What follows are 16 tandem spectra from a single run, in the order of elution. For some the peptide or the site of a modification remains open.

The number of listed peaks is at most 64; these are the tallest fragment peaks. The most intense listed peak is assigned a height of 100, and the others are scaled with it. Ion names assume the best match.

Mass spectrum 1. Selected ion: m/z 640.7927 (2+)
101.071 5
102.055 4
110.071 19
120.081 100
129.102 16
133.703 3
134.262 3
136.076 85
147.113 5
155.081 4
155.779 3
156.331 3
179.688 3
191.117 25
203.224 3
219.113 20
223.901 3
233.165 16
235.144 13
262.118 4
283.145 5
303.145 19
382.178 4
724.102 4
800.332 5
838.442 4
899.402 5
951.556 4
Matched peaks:
303.15	y2
800.33	y6
899.40	y7
219.11	b2
382.18	b3
191.12	a2
110.07	H immonium
120.08	F immonium
136.08	Y immonium
Ranking: {"AFYVGYNYHF": 0.75, "another sequence or form": 0.25}

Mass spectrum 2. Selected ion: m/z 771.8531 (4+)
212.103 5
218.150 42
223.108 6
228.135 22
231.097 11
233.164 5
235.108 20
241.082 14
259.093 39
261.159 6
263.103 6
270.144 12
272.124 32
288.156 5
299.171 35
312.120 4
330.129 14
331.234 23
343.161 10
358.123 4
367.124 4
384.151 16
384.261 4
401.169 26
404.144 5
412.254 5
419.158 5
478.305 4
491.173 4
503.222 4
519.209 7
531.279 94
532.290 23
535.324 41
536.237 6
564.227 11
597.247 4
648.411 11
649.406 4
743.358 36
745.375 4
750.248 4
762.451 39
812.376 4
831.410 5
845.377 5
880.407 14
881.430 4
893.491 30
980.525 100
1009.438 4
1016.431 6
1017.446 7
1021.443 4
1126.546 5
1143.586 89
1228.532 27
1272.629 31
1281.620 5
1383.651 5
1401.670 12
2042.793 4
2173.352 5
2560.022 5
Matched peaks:
218.15	y2
531.28	y5
743.36	y7
880.41	y8
299.17	b3
412.25	b4
384.26	a4
270.14	internal-SSL-H2O
288.16	internal-SSL
343.16	internal-NID
384.15	internal-PDGN
597.25	internal-PDPSEA
532.29	y5 isotope
Ranking: {"ALNIDFSSLYSDPDGNFPNHHPDPSEAK": 0.80, "ALNIDFSSLYSDPNGDFPNHHPDPSEAK": 0.05, "another sequence or form": 0.15}
The evidence is split between these peptides.

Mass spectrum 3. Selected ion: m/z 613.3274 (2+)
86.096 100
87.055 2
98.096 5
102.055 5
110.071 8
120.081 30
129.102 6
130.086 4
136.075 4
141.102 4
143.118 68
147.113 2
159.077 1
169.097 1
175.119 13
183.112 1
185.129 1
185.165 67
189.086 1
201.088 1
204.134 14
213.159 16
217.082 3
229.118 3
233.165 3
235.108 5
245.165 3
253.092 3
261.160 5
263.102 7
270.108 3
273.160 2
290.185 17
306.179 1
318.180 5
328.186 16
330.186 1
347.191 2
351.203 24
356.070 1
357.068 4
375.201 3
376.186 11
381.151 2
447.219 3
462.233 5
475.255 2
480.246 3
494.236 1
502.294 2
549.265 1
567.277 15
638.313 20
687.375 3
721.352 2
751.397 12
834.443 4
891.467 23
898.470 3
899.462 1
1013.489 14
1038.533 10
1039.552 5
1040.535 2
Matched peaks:
147.11	y1
480.25	y3
567.28	y4
638.31	y5
751.40	y6
898.47	y7
1013.49	y8
213.16	b2
328.19	b3
475.26	b4
129.10	y1-H2O
130.09	y1-NH3
462.23	y3-H2O
549.27	y4-H2O
185.17	a2
159.08	internal-AS
185.13	internal-LA
229.12	internal-ID
233.17	internal-FL-CO
235.11	internal-DF-CO
261.16	internal-FL
263.10	internal-DF
376.19	internal-IDF
447.22	internal-DFLA
86.10	L/I immonium
120.08	F immonium
899.46	y7 isotope
Ranking: {"VIDFLASE[Carbamidomethyl]FK": 0.35, "VIDFLASEFK[Carbamidomethyl]": 0.05, "another sequence or form": 0.60}
The site of the modification is ambiguous.

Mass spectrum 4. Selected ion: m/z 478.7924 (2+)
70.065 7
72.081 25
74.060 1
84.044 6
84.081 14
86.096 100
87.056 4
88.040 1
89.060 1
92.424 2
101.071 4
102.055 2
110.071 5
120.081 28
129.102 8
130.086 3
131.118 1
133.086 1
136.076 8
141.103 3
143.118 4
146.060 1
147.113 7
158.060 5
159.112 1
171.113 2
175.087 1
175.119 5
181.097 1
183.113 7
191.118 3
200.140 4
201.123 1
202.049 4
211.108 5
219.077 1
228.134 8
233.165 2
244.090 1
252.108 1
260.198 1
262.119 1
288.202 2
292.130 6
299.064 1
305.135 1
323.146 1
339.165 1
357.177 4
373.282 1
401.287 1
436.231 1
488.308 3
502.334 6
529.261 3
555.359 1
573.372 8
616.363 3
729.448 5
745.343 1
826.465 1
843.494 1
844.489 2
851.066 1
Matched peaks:
147.11	y1
260.20	y2
373.28	y3
729.45	y6
843.49	y7
228.13	b2
357.18	b3
129.10	y1-H2O
130.09	y1-NH3
826.47	y7-NH3
211.11	b2-NH3
339.17	b3-H2O
200.14	a2
244.09	internal-NE
84.04	E-H2O immonium
84.08	K-NH3 immonium
86.10	L/I immonium
87.06	N immonium
102.06	E immonium
Ranking: {"LNEINIIK": 0.45, "LNLQDLLK": 0.35, "NLLQDILK": 0.05}
The evidence is split between these peptides.

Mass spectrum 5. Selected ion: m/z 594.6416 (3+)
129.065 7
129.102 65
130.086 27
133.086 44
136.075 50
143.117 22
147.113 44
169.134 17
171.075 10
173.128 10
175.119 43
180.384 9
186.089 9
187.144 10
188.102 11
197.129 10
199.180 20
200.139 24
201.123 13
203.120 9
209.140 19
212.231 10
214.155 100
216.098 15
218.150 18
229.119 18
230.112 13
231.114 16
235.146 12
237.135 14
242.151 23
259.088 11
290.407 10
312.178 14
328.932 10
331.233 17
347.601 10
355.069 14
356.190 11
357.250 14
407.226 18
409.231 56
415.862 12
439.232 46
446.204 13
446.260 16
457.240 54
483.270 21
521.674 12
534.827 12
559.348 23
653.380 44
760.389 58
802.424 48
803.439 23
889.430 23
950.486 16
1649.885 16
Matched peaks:
147.11	y1
218.15	y2
331.23	y3
446.26	y4
559.35	y5
802.42	y7
129.07	b1
242.15	b2
356.19	b3
457.24	b4
129.10	y1-H2O
130.09	y1-NH3
200.14	y2-H2O
201.12	y2-NH3
439.23	b4-H2O
214.16	a2
803.44	y7 isotope
Ranking: {"[Carbamidomethyl]-ALNTFTQFNELDLAK": 0.90}

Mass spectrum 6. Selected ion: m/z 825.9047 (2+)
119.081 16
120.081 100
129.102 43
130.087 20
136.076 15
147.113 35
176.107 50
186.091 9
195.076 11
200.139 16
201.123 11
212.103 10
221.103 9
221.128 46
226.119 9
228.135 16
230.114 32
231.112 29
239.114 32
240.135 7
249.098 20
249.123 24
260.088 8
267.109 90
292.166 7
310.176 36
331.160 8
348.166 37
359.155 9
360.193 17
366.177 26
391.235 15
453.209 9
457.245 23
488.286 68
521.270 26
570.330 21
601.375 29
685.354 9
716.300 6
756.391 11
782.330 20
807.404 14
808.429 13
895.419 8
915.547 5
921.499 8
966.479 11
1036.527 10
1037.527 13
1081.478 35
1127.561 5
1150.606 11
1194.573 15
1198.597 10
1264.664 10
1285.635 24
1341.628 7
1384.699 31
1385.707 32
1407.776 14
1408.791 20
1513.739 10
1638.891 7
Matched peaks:
147.11	y1
310.18	y2
457.25	y3
570.33	y4
685.35	y5
756.39	y6
1127.56	y9
1198.60	y10
1285.64	y11
1384.70	y12
1513.74	y13
267.11	b2
366.18	b3
453.21	b4
782.33	b7
895.42	b8
1081.48	b10
1194.57	b11
1341.63	b12
129.10	y1-H2O
130.09	y1-NH3
292.17	y2-H2O
249.10	b2-H2O
348.17	b3-H2O
239.11	a2
120.08	F immonium
136.08	Y immonium
1385.71	y12 isotope
Ranking: {"HEVSAEEIADIFYK": 0.99}

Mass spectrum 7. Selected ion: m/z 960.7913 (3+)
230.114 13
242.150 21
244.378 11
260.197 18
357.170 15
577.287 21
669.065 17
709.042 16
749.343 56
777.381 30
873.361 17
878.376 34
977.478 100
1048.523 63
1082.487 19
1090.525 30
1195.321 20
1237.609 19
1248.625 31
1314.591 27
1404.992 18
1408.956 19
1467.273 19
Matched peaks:
577.29	y7
749.34	y9
878.38	y10
977.48	y11
1090.53	y12
1237.61	y13
242.15	b2
357.17	b3
1314.59	b11
Ranking: {"[Carbamidomethyl]-LADC[Carbamidomethyl]QSKDPLESEIFLVEGDSAGGSAK": 0.35, "another sequence or form": 0.65}

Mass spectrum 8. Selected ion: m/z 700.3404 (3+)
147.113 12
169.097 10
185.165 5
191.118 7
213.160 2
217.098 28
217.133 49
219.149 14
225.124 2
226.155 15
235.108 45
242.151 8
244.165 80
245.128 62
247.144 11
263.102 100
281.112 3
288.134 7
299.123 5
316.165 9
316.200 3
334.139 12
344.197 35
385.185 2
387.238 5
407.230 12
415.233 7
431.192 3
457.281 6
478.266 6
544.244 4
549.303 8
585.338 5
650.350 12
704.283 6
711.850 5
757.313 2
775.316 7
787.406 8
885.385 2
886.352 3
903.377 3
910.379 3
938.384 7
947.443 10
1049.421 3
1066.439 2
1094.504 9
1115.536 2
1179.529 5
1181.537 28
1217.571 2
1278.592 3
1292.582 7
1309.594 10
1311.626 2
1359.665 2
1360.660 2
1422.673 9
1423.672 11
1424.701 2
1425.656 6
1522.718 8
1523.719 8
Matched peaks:
147.11	y1
244.17	y2
407.23	y3
478.27	y4
549.30	y5
650.35	y6
787.41	y7
947.44	y8
1094.50	y9
1181.54	y10
1309.59	y11
1422.67	y12
711.85	y12^2+
263.10	b2
334.14	b3
431.19	b4
226.16	y2-H2O
1292.58	y11-NH3
235.11	a2
169.10	internal-AP
185.17	internal-VL-CO
213.16	internal-VL
217.13	internal-PF-CO
219.15	internal-FV-CO
242.15	internal-LQ
245.13	internal-PF
247.14	internal-FV
316.17	internal-APF
344.20	internal-PFV
415.23	internal-APFV
457.28	internal-PFVL
585.34	internal-PFVLQ
1423.67	y12 isotope
Ranking: {"FDAPFVLQSFC[Carbamidomethyl]HTAAYPK": 0.99}

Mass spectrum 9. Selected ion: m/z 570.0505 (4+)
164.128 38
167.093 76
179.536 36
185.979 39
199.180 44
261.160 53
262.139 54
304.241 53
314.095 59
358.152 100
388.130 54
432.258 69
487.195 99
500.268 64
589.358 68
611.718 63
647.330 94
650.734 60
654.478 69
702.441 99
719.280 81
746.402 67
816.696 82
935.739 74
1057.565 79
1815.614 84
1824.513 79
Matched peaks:
647.33	y5
746.40	y6
1057.57	y9
358.15	b2
487.20	b3
719.28	b5
500.27	y4-H2O
167.09	a1
388.13	internal-EEE
Ranking: {"H[Carbamidomethyl]YETMFILKPTLVEEEIK": 0.25, "[Carbamidomethyl]-HYETMFILKPTLVEEEIK": 0.15, "another sequence or form": 0.60}
The site of the modification is ambiguous.

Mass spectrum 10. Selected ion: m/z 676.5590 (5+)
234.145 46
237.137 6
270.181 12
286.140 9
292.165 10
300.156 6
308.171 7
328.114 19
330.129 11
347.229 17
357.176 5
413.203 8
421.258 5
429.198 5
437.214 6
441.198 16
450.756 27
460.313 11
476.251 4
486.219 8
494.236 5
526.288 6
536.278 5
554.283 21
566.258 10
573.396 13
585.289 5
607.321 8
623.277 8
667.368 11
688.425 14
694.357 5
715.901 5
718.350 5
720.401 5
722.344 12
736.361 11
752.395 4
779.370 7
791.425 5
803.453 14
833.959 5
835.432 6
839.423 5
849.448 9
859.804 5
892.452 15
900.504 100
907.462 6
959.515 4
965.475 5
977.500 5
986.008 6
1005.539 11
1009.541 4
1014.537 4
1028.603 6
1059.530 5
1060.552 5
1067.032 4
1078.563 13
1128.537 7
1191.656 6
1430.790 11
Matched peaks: none made
Ranking: not identified

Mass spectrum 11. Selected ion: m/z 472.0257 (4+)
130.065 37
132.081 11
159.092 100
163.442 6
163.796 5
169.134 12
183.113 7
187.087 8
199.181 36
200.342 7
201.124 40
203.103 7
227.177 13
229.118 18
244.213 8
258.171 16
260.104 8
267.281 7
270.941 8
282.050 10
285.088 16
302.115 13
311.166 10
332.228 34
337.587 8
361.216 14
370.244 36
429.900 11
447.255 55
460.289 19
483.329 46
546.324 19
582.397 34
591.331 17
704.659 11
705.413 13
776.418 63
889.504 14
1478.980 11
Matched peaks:
332.23	y3
447.26	y4
546.32	y5
776.42	y7
889.50	y8
370.24	b4
483.33	b5
582.40	b6
183.11	b2-NH3
199.18	internal-IL-CO
201.12	internal-DL-CO
227.18	internal-IL
229.12	internal-DL
302.12	internal-WD
159.09	W immonium
Ranking: {"KAGILVWDLITEVN[Deamidated]GKK": 0.98}

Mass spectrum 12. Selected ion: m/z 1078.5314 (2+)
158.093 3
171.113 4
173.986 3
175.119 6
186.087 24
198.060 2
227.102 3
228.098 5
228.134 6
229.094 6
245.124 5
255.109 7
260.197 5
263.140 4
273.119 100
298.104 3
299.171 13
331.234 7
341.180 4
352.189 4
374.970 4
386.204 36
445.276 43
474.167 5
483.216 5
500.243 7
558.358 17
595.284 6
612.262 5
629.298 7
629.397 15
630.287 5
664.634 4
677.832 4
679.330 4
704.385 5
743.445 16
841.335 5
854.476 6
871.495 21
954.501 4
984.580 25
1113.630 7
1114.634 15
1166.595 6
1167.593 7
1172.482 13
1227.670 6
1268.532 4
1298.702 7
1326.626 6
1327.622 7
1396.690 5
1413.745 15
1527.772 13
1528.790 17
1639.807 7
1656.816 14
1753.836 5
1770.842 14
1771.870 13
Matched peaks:
260.20	y2
331.23	y3
445.28	y4
558.36	y5
629.40	y6
743.45	y7
871.50	y8
984.58	y9
1113.63	y10
1227.67	y11
1298.70	y12
1413.75	y13
1527.77	y14
1656.82	y15
1770.84	y16
273.12	b2
386.20	b3
500.24	b4
629.30	b5
1172.48	b10
854.48	y8-NH3
1396.69	y13-NH3
1639.81	y15-NH3
1753.84	y16-NH3
255.11	b2-H2O
483.22	b4-NH3
612.26	b5-NH3
841.34	b7-NH3
1268.53	b11-NH3
245.12	a2
158.09	internal-AN-CO
186.09	internal-AN
228.13	internal-NL
299.17	internal-NAI
1528.79	y14 isotope
1771.87	y16 isotope
Ranking: {"[Carbamidomethyl]-TNLNENDANEIQNAINALK": 0.50, "another sequence or form": 0.50}

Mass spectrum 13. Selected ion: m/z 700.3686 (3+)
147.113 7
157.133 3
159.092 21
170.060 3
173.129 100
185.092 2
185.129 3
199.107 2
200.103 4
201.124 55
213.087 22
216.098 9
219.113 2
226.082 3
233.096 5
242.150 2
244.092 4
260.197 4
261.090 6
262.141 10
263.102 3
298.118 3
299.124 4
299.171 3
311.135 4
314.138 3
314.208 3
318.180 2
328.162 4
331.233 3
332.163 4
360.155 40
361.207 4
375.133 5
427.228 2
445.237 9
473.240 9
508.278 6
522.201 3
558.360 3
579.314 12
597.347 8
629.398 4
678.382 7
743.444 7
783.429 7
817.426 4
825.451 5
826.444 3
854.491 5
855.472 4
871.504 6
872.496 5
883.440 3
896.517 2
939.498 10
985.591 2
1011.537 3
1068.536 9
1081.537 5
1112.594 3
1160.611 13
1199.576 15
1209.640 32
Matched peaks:
147.11	y1
260.20	y2
817.43	y7
1160.61	y10
185.13	b2
939.50	b8
157.13	a2
159.09	W immonium
Ranking: {"LAWQQAQIPFVGHTDFLK": 0.70, "DTSMLKELLETYQRPFK": 0.05, "another sequence or form": 0.25}
The evidence is split between these peptides.

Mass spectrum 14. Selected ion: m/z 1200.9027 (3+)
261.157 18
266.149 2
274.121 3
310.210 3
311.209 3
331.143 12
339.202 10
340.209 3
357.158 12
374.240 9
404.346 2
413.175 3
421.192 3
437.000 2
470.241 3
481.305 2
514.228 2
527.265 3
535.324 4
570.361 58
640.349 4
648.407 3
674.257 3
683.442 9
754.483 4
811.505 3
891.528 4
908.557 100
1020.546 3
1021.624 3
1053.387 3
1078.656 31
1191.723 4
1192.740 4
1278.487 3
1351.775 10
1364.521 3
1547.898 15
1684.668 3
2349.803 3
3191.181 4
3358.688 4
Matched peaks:
374.24	y3
570.36	y5
683.44	y6
754.48	y7
811.51	y8
908.56	y9
1078.66	y11
1351.78	y13
1547.90	y15
261.16	b2
421.19	b3
891.53	y9-NH3
274.12	internal-C[Carbamidomethyl]L
310.21	internal-LPV
331.14	internal-C[Carbamidomethyl]LG
339.20	internal-LPGA
357.16	internal-C[Carbamidomethyl]PV
413.18	internal-PNSN
470.24	internal-PVC[Carbamidomethyl]L
514.23	internal-PNSNT
527.27	internal-PVC[Carbamidomethyl]LG
535.32	internal-PGALPV
640.35	internal-PVC[Carbamidomethyl]LGL
674.26	internal-PNSNTC[Carbamidomethyl]
340.21	internal-LPGA isotope
Ranking: {"IFC[Carbamidomethyl]SC[Carbamidomethyl]STSFGETPNSNTC[Carbamidomethyl]PVC[Carbamidomethyl]LGLPGALPVLNK with an M+3 precursor": 0.85, "another sequence or form": 0.15}

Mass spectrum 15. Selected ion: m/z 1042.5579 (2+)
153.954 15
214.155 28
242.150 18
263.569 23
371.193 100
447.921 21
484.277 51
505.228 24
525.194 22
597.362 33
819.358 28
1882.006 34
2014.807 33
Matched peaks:
242.15	b2
371.19	b3
484.28	b4
597.36	b5
214.16	a2
Ranking: {"[Carbamidomethyl]-ALELLLEQTPSDLENTIK": 0.40, "another sequence or form": 0.60}

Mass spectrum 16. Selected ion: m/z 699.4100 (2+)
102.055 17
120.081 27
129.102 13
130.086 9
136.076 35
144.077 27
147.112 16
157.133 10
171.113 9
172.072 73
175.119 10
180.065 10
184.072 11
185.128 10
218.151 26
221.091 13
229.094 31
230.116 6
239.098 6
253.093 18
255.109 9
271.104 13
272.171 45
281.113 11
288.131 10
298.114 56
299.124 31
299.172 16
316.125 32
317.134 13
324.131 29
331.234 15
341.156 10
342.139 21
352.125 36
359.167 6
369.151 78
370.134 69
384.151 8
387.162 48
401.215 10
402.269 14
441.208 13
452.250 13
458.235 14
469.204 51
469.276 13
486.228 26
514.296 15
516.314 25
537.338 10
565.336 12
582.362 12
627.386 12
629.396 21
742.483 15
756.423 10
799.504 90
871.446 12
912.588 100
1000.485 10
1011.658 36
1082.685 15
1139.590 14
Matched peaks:
147.11	y1
218.15	y2
331.23	y3
402.27	y4
516.31	y5
629.40	y6
742.48	y7
799.50	y8
912.59	y9
1011.66	y10
1082.69	y11
172.07	b2
229.09	b3
316.13	b4
387.16	b5
486.23	b6
129.10	y1-H2O
130.09	y1-NH3
298.11	b4-H2O
369.15	b5-H2O
144.08	a2
288.13	a4
359.17	a5
458.24	a6
157.13	internal-AL-CO
171.11	internal-AV
185.13	internal-AL
299.17	internal-LNA
317.13	b4 isotope
Ranking: {"[Carbamidomethyl]-GGGSAVIGLLNALAK": 0.70, "another sequence or form": 0.30}

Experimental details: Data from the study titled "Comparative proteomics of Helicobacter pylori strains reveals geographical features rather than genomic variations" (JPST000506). Sample details: organism: Helicobacter pylori. Enzymatic digestion was performed using trypsin.